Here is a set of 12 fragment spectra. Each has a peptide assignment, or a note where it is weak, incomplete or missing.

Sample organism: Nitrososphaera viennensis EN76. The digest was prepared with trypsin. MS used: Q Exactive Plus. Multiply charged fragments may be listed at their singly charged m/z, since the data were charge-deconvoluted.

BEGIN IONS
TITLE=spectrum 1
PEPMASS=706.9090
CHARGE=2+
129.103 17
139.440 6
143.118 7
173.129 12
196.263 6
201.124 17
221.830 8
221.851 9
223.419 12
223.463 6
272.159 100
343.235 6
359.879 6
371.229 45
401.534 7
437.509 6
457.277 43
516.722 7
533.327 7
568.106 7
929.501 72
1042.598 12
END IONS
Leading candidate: SIAVIGASEKPGVGK
Certainty: 90%
Assignments: 457.277 (y5) | 929.501 (y10) | 1042.598 (y11 +I) | 201.124 (b2 +SI) | 272.159 (b3 +A) | 371.229 (b4 +V) | 129.103 (y1-18) | 173.129 (a2) | 343.235 (a4)

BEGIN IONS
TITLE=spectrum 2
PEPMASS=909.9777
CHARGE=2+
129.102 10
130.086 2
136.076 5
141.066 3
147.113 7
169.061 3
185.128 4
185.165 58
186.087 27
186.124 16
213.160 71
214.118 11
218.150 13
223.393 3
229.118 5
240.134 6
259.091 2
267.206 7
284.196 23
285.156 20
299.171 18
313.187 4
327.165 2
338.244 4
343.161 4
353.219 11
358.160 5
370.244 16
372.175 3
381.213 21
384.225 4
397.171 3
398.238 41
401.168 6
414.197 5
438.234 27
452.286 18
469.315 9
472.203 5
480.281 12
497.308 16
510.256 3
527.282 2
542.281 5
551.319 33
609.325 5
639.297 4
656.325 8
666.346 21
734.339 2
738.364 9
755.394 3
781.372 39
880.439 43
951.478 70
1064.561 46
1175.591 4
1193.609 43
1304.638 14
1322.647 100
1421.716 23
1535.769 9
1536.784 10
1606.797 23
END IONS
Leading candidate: VLANVEELAVDDLGYAK
Certainty: 99%
Assignments: 147.113 (y1 +K) | 218.150 (y2 +A) | 381.213 (y3 +Y) | 438.234 (y4 +G) | 551.319 (y5 +L) | 666.346 (y6 +D) | 781.372 (y7 +D) | 880.439 (y8 +V) | 951.478 (y9 +A) | 1064.561 (y10 +L) | 1193.609 (y11 +E) | 1322.647 (y12 +E) | 1421.716 (y13 +V) | 1535.769 (y14 +N) | 1606.797 (y15 +A) | 213.160 (b2 +VL) | 284.196 (b3 +A) | 398.238 (b4 +N) | 497.308 (b5 +V) | 755.394 (b7 +EE) | 129.102 (y1-18) | 130.086 (y1-17) | 1175.591 (y11-18) | 1304.638 (y12-18) | 480.281 (b5-17) | 609.325 (b6-17) | 738.364 (b7-17) | 185.165 (a2) | 370.244 (a4) | 469.315 (a5) | 185.128 (internal LA) | 186.087 (internal AN) | 186.124 (internal NV-28) | 214.118 (internal NV) | 229.118 (internal VE) | 259.091 (internal EE) | 285.156 (internal ANV) | 299.171 (internal LAN) | 343.161 (internal NVE) | 358.160 (internal VEE) | 372.175 (internal EEL) | 401.168 (internal AVDD) | 414.197 (internal ANVE) | 472.203 (internal NVEE) | 136.076 (imm. Y) | 1536.784 (y14+i)

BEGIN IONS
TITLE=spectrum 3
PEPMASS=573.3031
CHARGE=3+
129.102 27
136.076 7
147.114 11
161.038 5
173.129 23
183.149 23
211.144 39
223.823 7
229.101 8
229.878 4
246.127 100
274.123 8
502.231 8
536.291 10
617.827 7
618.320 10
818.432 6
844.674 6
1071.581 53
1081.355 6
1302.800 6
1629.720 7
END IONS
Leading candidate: C[Carbamidomethyl]LPLYPSDEGKGIIR
Certainty: 60%
Assignments: 1071.581 (y10) | 536.291 (y10^2) | 617.827 (y11^2 +Y) | 274.123 (b2 +C[Carbamidomethyl]L) | 246.127 (a2) | 183.149 (internal LP-28) | 211.144 (internal LP) | 136.076 (imm. Y)

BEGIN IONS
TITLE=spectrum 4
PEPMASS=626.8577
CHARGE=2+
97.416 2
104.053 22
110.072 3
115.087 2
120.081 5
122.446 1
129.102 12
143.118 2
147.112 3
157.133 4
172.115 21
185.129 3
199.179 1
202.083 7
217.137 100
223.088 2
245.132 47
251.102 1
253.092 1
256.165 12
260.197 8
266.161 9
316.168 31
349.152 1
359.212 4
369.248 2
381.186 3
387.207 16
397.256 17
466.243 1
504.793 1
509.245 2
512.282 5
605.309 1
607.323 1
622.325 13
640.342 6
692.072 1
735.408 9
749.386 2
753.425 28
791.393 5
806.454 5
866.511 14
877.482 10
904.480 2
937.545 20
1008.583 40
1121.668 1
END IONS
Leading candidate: MLAAILQDHKL
Certainty: 99%
Assignments: 260.197 (y2 +KL) | 397.256 (y3 +H) | 512.282 (y4 +D) | 640.342 (y5 +Q) | 753.425 (y6 +L) | 866.511 (y7 +I) | 937.545 (y8 +A) | 1008.583 (y9 +A) | 504.793 (y9^2) | 1121.668 (y10 +L) | 245.132 (b2 +ML) | 316.168 (b3 +A) | 387.207 (b4 +A) | 622.325 (y5-18) | 735.408 (y6-18) | 217.137 (a2) | 359.212 (a4) | 157.133 (internal LA-28) | 185.129 (internal LA) | 253.092 (internal DH) | 256.165 (internal LAA) | 266.161 (internal HK) | 369.248 (internal LAAI) | 381.186 (internal DHK) | 509.245 (internal QDHK) | 104.053 (imm. M) | 110.072 (imm. H)

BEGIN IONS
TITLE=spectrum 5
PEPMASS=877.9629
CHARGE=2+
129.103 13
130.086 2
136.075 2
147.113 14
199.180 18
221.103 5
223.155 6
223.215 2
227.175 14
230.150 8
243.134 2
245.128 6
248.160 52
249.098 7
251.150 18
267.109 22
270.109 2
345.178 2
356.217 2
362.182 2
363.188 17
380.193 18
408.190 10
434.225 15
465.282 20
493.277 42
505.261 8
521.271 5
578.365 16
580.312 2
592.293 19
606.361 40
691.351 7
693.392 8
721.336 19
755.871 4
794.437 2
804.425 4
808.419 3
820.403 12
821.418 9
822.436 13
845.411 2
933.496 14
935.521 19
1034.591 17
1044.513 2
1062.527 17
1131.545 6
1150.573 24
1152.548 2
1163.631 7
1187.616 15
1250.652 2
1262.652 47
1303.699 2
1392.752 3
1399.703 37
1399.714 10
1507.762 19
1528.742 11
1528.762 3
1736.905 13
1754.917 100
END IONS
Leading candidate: ILEHLSELVESAADTK
Certainty: 99%
Assignments: 147.113 (y1 +K) | 248.160 (y2 +T) | 363.188 (y3 +D) | 434.225 (y4 +A) | 505.261 (y5 +A) | 592.293 (y6 +S) | 721.336 (y7 +E) | 820.403 (y8 +V) | 933.496 (y9 +L) | 1062.527 (y10 +E) | 1262.652 (y12 +LS) | 1399.703 (y13 +H) | 1528.742 (y14 +E) | 821.418 (y15^2 +L) | 227.175 (b2 +IL) | 356.217 (b3 +E) | 493.277 (b4 +H) | 606.361 (b5 +L) | 693.392 (b6 +S) | 822.436 (b7 +E) | 935.521 (b8 +L) | 1034.591 (b9 +V) | 1163.631 (b10 +E) | 1250.652 (b11 +S) | 1507.762 (b14 +AAD) | 129.103 (y1-18) | 130.086 (y1-17) | 230.150 (y2-18) | 345.178 (y3-18) | 1044.513 (y10-18) | 1131.545 (y11-18) | 691.351 (y13-18^2) | 755.871 (y14-18^2) | 804.425 (b7-18) | 1303.699 (b12-18) | 199.180 (a2) | 465.282 (a4) | 578.365 (a5) | 794.437 (a7) | 1754.917 (precursor) | 223.155 (internal HL-28) | 243.134 (internal LE) | 249.098 (internal EH-18) | 251.150 (internal HL) | 267.109 (internal EH) | 362.182 (internal LEH-18) | 380.193 (internal LEH)

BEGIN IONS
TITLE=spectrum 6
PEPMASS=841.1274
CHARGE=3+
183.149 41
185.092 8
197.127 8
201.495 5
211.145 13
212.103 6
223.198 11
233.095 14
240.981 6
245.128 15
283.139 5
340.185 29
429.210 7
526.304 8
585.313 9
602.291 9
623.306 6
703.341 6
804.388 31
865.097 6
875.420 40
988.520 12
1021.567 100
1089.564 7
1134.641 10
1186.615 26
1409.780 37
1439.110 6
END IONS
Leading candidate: GTAQAVGIVTDVGAFLPIVADHLEK
Certainty: 60%
Assignments: 526.304 (y4) | 1021.567 (y9) | 1134.641 (y10 +L) | 1409.780 (y13 +GAF) | 429.210 (b5) | 212.103 (b3-18)

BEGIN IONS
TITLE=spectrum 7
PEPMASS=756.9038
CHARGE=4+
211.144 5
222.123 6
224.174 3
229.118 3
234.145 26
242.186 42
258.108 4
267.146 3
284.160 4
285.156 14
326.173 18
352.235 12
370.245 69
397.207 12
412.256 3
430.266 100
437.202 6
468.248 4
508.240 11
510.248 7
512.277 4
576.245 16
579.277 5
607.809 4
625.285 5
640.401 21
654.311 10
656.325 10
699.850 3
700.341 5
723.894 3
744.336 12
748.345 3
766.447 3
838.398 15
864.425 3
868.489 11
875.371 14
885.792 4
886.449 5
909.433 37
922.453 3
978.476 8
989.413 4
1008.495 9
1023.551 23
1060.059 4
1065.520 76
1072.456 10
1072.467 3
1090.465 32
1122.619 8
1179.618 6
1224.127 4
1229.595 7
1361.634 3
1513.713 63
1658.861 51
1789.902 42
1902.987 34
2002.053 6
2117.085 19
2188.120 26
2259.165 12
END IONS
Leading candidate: LKQPLDAAADVIMPDRGHLDNNPIPVSK
Certainty: 99%
Assignments: 234.145 (y2 +SK) | 430.266 (y4 +PV) | 640.401 (y6 +PI) | 868.489 (y8 +NN) | 723.894 (y13^2) | 1658.861 (y15 +PD) | 1789.902 (y16 +M) | 1902.987 (y17 +I) | 2002.053 (y18 +V) | 2117.085 (y19 +D) | 2188.120 (y20 +A) | 2259.165 (y21 +A) | 885.792 (y25^3) | 242.186 (b2 +LK) | 370.245 (b3 +Q) | 766.447 (b7) | 1023.551 (b10 +AAD) | 512.277 (b10^2) | 1122.619 (b11 +V) | 412.256 (y4-18) | 886.449 (y16-18^2) | 224.174 (b2-18) | 352.235 (b3-18) | 211.144 (internal PL) | 229.118 (internal LD) | 258.108 (internal DAA) | 284.160 (internal PVS) | 326.173 (internal PLD) | 397.207 (internal PLDA) | 468.248 (internal PLDAA)

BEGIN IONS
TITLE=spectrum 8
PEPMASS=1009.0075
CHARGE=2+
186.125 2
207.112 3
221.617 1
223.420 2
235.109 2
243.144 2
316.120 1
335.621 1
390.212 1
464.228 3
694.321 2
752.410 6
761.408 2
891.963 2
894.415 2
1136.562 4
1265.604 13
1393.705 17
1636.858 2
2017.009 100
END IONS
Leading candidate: SFFGGKKEELTVTETGMR
Certainty: 90%
Assignments: 464.228 (y4) | 694.321 (y6 +TE) | 1136.562 (y10) | 1265.604 (y11 +E) | 1393.705 (y12 +K) | 761.408 (y13^2 +K) | 891.963 (y16^2 +FGG) | 235.109 (b2 +SF) | 752.410 (b7) | 207.112 (a2) | 2017.009 (precursor) | 243.144 (internal GGK) | 390.212 (internal FGGK)

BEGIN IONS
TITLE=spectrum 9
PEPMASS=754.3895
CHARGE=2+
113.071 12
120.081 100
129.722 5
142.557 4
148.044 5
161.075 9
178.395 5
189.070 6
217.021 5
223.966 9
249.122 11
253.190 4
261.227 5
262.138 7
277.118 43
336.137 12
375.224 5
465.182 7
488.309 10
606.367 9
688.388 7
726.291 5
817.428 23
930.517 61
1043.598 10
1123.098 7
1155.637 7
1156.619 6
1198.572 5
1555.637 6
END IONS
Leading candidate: GMFEILEAELLDK
Certainty: 99%
Assignments: 262.138 (y2 +DK) | 375.224 (y3 +L) | 488.309 (y4 +L) | 688.388 (y6 +AE) | 817.428 (y7 +E) | 930.517 (y8 +L) | 1043.598 (y9 +I) | 189.070 (b2 +GM) | 336.137 (b3 +F) | 465.182 (b4 +E) | 161.075 (a2) | 249.122 (internal FE-28) | 277.118 (internal FE) | 120.081 (imm. F)

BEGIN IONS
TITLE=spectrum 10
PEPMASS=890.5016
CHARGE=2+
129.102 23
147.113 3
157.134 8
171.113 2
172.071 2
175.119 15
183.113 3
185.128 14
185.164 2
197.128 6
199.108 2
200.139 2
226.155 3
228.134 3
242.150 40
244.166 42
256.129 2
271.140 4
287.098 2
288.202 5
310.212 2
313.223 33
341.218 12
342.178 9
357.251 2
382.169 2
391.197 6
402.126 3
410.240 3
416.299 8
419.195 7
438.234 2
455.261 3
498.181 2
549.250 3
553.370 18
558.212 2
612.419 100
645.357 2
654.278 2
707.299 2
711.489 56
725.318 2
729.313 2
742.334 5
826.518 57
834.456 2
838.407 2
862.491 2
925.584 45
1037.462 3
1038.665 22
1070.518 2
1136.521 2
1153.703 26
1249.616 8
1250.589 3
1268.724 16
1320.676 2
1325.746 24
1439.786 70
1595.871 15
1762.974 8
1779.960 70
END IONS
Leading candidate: IAGVNGDDLVDVPVKIR
Certainty: 99%
Assignments: 175.119 (y1 +R) | 288.202 (y2 +I) | 416.299 (y3 +K) | 612.419 (y5 +PV) | 711.489 (y6 +V) | 826.518 (y7 +D) | 925.584 (y8 +V) | 1038.665 (y9 +L) | 1153.703 (y10 +D) | 1268.724 (y11 +D) | 1325.746 (y12 +G) | 1439.786 (y13 +N) | 1595.871 (y15 +GV) | 185.128 (b2 +IA) | 242.150 (b3 +G) | 341.218 (b4 +V) | 455.261 (b5 +N) | 742.334 (b8 +GDD) | 438.234 (b5-17) | 725.318 (b8-17) | 157.134 (a2) | 313.223 (a4) | 172.071 (internal NG) | 197.128 (internal VP) | 228.134 (internal AGV) | 271.140 (internal GVN) | 287.098 (internal NGD) | 342.178 (internal AGVN) | 402.126 (internal NGDD)

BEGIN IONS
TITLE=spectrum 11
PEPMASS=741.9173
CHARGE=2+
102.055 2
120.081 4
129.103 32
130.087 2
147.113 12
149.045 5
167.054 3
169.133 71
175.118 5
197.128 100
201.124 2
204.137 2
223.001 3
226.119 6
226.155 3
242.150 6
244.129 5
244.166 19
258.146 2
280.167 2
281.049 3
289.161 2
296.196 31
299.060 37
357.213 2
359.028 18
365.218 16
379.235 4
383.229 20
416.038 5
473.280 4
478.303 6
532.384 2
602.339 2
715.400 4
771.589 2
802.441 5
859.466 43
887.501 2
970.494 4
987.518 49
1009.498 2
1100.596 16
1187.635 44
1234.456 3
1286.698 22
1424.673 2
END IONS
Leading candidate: PVVSIQGSLEAINR
Certainty: 99%
Assignments: 175.118 (y1 +R) | 289.161 (y2 +N) | 473.280 (y4 +AI) | 715.400 (y6 +LE) | 802.441 (y7 +S) | 859.466 (y8 +G) | 987.518 (y9 +Q) | 1100.596 (y10 +I) | 1187.635 (y11 +S) | 1286.698 (y12 +V) | 197.128 (b2 +PV) | 296.196 (b3 +V) | 383.229 (b4 +S) | 970.494 (y9-17) | 365.218 (b4-18) | 478.303 (b5-18) | 169.133 (a2) | 201.124 (internal SI) | 242.150 (internal IQ) | 258.146 (internal GSL) | 102.055 (imm. E)

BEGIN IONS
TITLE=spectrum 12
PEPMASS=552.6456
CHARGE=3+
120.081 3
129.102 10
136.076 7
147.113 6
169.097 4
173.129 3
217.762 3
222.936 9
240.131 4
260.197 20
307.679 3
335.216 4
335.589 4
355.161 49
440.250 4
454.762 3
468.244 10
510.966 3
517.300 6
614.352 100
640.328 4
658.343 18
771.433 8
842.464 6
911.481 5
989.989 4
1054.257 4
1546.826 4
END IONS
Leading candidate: KELEASLASLPAADIK
Certainty: 90%
Assignments: 147.113 (y1 +K) | 260.197 (y2 +I) | 517.300 (y5 +AAD) | 614.352 (y6 +P) | 307.679 (y6^2) | 658.343 (b6) | 771.433 (b7 +L) | 842.464 (b8 +A) | 129.102 (y1-18) | 240.131 (b2-18) | 640.328 (b6-18) | 911.481 (b9-18) | 169.097 (internal PA) | 355.161 (internal PAAD) | 468.244 (internal PAADI)